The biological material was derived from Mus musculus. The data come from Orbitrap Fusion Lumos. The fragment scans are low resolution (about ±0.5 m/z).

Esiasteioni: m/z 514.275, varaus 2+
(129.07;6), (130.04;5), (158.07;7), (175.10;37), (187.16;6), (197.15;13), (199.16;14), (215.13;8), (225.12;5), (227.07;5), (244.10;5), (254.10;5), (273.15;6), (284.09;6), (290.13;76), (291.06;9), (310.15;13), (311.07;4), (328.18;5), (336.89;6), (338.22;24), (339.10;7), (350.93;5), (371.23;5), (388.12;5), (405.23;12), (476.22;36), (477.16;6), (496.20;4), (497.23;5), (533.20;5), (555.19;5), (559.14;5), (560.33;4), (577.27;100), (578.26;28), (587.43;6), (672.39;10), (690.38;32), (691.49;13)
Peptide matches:
1. (-17.03)-QLLLTADDR (prob. 99%)
PTMs: ammonia loss on the N-terminus
Chemical formula: C44H74N12O16
Calculated mass: 1026.5346 Da
Explained intensity: 76%
Backbone bonds with an ion: 7 of 8
Protein match: Fructose-bisphosphate aldolase A (Aldoa, P05064)
Protein positions: 61-69
Protein's organism: Mus musculus
Marked peaks: 158.07 -> y1-NH3+ | 175.10 -> y1+ | 197.15 -> a2+ | 225.12 -> b2+ | 273.15 -> y2-NH3+ | 290.13 -> y2+ | 310.15 -> a3+ | 338.22 -> b3+ | 388.12 -> y3-NH3+ | 405.23 -> y3+ | 476.22 -> y4+ | 477.16 -> y4+ isotope | 577.27 -> y5+ | 578.26 -> y5+ isotope | 672.39 -> y6-H2O+ | 690.38 -> y6+ | 691.49 -> y6+ isotope